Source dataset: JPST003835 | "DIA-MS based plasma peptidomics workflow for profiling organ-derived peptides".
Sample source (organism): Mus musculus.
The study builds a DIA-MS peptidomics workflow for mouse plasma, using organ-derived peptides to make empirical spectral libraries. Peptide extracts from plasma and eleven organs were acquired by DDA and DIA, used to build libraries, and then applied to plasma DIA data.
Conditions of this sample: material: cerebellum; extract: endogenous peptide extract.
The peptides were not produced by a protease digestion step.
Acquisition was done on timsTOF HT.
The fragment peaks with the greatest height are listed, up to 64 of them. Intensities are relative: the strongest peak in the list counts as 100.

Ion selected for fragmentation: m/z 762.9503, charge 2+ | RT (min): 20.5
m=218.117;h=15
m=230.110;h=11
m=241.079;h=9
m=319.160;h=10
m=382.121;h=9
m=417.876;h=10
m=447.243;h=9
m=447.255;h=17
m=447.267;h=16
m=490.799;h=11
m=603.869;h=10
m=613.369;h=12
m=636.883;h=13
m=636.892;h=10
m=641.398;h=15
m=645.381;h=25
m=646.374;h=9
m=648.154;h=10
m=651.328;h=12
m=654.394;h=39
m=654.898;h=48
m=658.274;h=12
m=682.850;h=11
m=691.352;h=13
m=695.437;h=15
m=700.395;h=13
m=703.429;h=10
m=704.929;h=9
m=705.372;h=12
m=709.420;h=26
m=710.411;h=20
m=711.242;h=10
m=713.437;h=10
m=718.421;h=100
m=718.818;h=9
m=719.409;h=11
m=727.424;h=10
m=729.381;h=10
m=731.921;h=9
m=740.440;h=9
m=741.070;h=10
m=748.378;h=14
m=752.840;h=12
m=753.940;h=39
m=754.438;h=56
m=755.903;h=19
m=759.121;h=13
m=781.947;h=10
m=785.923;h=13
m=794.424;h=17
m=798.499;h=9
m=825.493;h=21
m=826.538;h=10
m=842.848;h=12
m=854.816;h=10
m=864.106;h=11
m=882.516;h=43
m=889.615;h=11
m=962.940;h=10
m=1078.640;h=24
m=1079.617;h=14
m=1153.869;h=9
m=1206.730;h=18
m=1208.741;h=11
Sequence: SRLIQNLGPVKTQA (prob. 90%)
Elemental formula: C66H117N21O20; Mass error: +5.0 ppm; Intensity explained: 46%; Bond coverage: 6 of 13; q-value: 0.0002; Species: Mus musculus; Observed mass: 1523.886 Da; Order not shown by the fragments: S1-L7, P9-V10
What each peak is:
m=218.117;h=15 n/a
m=230.110;h=11 n/a
m=241.079;h=9 n/a
m=319.160;h=10 y3
m=382.121;h=9 n/a
m=417.876;h=10 n/a
m=447.243;h=9 n/a
m=447.255;h=17 y4
m=447.267;h=16 n/a
m=490.799;h=11 n/a
m=603.869;h=10 b11++
m=613.369;h=12 n/a
m=636.883;h=13 n/a
m=636.892;h=10 n/a
m=641.398;h=15 n/a
m=645.381;h=25 b12-H2O++
m=646.374;h=9 n/a
m=648.154;h=10 n/a
m=651.328;h=12 n/a
m=654.394;h=39 b12++
m=654.898;h=48 b12++ isotope
m=658.274;h=12 n/a
m=682.850;h=11 n/a
m=691.352;h=13 n/a
m=695.437;h=15 n/a
m=700.395;h=13 y7
m=703.429;h=10 n/a
m=704.929;h=9 n/a
m=705.372;h=12 n/a
m=709.420;h=26 b13-H2O++
m=710.411;h=20 n/a
m=711.242;h=10 n/a
m=713.437;h=10 n/a
m=718.421;h=100 b13++
m=718.818;h=9 n/a
m=719.409;h=11 n/a
m=727.424;h=10 n/a
m=729.381;h=10 n/a
m=731.921;h=9 n/a
m=740.440;h=9 n/a
m=741.070;h=10 n/a
m=748.378;h=14 n/a
m=752.840;h=12 n/a
m=753.940;h=39 parent-H2O++
m=754.438;h=56 parent-NH3++
m=755.903;h=19 n/a
m=759.121;h=13 n/a
m=781.947;h=10 n/a
m=785.923;h=13 n/a
m=794.424;h=17 n/a
m=798.499;h=9 n/a
m=825.493;h=21 b7
m=826.538;h=10 n/a
m=842.848;h=12 n/a
m=854.816;h=10 n/a
m=864.106;h=11 n/a
m=882.516;h=43 b8
m=889.615;h=11 n/a
m=962.940;h=10 n/a
m=1078.640;h=24 b10
m=1079.617;h=14 n/a
m=1153.869;h=9 n/a
m=1206.730;h=18 b11
m=1208.741;h=11 n/a